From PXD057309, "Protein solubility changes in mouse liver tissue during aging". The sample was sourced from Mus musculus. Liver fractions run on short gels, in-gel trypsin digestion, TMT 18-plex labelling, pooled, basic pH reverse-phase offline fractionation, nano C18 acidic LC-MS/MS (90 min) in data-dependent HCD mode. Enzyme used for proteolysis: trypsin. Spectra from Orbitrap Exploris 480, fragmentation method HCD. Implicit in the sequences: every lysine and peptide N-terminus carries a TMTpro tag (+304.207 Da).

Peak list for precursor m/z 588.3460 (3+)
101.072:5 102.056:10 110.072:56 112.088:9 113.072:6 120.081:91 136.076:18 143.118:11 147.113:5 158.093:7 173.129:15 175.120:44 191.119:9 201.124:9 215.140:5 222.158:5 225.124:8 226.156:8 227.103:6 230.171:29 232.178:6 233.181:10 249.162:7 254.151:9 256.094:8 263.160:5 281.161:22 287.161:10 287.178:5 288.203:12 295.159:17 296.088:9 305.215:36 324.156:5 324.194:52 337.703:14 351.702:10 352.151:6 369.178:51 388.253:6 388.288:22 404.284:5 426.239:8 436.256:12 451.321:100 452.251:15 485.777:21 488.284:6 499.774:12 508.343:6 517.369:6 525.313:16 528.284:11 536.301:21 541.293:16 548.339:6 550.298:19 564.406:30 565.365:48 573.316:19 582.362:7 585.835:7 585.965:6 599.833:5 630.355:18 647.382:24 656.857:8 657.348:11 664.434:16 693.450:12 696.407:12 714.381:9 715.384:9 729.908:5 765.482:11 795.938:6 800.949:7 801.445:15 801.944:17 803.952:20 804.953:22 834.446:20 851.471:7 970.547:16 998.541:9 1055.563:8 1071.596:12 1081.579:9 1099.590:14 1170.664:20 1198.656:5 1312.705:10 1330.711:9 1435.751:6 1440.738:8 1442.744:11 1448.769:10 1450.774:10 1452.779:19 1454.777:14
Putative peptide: RADFGFTVNK
Probability correct: 99%
Competing matches: none in contention
Theoretical neutral mass: 1762.0023 Da | Mass error: +7.9 ppm | Intensity explained: 40% | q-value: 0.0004 | Species: Mus musculus | Residues the ladder does not order: R1-D3, F4-G5
Interpreted peaks:
m/z 112.09: immonium R-NH3
m/z 120.08: immonium F
m/z 305.22: cleaved tag
m/z 324.19: b3++
m/z 426.24: b5++
m/z 451.32: y1
m/z 499.77: b6++
m/z 541.29: b7-H2O++
m/z 548.34: y2-NH3
m/z 550.30: b7++
m/z 565.37: y2
m/z 599.83: b8++
m/z 630.36: b3-NH3
m/z 647.38: b3
m/z 656.86: b9++
m/z 664.43: y3
m/z 765.48: y4
m/z 834.45: b5-NH3
m/z 851.47: b5
m/z 970.55: a6
m/z 998.54: b6
m/z 1071.60: a7
m/z 1081.58: b7-H2O
m/z 1099.59: b7
m/z 1170.66: a8
m/z 1198.66: b8
m/z 1312.71: b9